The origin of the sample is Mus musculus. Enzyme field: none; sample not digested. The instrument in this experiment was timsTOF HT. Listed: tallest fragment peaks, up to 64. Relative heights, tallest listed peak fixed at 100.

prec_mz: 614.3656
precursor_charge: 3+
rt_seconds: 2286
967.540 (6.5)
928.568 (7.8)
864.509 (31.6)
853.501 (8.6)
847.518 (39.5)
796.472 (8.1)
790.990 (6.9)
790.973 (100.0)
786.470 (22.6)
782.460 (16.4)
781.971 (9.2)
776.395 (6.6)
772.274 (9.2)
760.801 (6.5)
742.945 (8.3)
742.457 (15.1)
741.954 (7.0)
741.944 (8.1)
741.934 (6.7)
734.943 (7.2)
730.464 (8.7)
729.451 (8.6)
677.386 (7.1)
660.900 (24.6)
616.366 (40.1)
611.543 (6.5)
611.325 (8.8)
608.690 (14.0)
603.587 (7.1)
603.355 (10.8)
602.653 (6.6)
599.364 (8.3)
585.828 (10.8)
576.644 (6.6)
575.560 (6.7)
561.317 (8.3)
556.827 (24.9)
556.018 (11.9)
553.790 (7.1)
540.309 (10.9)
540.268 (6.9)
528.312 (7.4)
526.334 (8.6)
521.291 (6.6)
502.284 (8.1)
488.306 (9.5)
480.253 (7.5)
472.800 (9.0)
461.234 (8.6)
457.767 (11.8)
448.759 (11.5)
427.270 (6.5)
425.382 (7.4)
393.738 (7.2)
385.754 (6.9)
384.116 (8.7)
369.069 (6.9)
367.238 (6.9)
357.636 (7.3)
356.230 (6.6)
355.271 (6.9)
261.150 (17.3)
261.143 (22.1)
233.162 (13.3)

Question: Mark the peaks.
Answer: 261.14 (y2), 488.31 (y4), 616.37 (y5), 729.45 (y6), 786.47 (y7), 393.74 (y7(2+)), 457.77 (y8(2+)), 864.51 (y16(2+)), 528.31 (b10(2+)), 556.83 (b11(2+)), 677.39 (b13(2+)), 790.97 (b15(2+)), 847.52 (b16(2+)), 448.76 (y8-18(2+)), 356.23 (b3-18), 781.97 (b15-18(2+)), 782.46 (b15-17(2+)), 233.16 (a2), 608.69 (p-17(3+)), 355.27 (internal LKI)

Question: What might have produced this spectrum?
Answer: IFLKIGPASQGLQKVLE, 99%

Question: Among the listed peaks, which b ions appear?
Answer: b10, b11, b13, b15 and b16.

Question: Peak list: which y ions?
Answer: y2, y4, y5, y6, y7, y8 and y16.

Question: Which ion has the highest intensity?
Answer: Identity of m/z 790.973: b15(2+) - the first 15 residues (IFLKIGPASQGLQKV), charge 2+.